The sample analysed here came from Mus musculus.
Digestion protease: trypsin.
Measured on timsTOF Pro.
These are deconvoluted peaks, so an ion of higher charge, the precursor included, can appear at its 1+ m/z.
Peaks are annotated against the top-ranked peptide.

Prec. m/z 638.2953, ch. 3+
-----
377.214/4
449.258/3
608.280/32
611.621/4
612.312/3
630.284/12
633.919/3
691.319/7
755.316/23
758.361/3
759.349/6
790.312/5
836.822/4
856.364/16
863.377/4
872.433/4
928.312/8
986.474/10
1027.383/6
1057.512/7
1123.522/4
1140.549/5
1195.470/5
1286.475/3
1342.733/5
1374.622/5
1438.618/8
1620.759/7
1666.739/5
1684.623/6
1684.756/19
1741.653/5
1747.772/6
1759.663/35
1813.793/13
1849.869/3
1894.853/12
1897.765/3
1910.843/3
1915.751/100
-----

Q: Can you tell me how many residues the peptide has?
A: Residues: 16.

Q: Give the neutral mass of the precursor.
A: Using (m/z − 1.00728) × 3, the mass is 1911.864 Da.

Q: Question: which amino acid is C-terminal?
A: Arginine (R)

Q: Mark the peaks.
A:
* 377.214 = y3
* 608.280 = y5
* 755.316 = y6
* 856.364 = y7
* 1438.618 = y12
* 1684.756 = y14
* 1813.793 = y15
* 612.312 = b5
* 759.349 = b6
* 872.433 = b7
* 986.474 = b8
* 1057.512 = b9
* 691.319 = y6-CH4SO
* 1374.622 = y12-CH4SO
* 1620.759 = y14-CH4SO
* 1666.739 = y14-H2O
* 1140.549 = b10-H2O

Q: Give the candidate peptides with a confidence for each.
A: VEFVHM(+15.99)LNATM(+15.99)C(+57.02)ATTR 0.99

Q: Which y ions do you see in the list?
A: y3, y5, y6, y7, y12, y14 and y15.